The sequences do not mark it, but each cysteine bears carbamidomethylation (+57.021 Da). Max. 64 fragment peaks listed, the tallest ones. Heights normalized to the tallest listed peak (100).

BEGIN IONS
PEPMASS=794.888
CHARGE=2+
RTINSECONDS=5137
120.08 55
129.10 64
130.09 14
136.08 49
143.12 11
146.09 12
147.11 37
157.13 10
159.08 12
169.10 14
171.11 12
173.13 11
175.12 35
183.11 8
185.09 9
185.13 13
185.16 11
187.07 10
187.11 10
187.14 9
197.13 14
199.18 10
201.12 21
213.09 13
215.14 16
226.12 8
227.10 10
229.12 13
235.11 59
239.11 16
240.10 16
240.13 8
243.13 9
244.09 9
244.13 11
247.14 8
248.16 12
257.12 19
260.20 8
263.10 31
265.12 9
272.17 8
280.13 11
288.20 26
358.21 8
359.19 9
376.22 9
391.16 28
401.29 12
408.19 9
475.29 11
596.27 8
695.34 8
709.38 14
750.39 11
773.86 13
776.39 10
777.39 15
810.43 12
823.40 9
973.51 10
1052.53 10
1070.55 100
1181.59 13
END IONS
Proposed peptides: {"DFQQPYTSFVQTK": 0.99}
PTMs: none
Chemical formula: C73H105N17O23
Monoisotopic mass: 1587.7569 Da
Share of listed intensity explained: 56%
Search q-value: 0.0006
Peak identities:
imm F 120.08
y(1)-18 129.10
y(1)-17 130.09
imm Y 136.08
y(1) 147.11
internal QP 226.12
a(2) 235.11
internal FV 247.14
y(2) 248.16
internal QQ 257.12
b(2) 263.10
internal YT 265.12
y(3)-18 358.21
y(3)-17 359.19
y(3) 376.22
b(3) 391.16
y(4) 475.29
internal PYTSF 596.27
internal PYTSFV 695.34
y(6) 709.38
y(7) 810.43
y(8) 973.51
y(9)-18 1052.53
y(9) 1070.55
y(10)-17 1181.59

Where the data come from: For digestion, trypsin was used. Instrument and fragmentation method: Q Exactive Plus, HCD.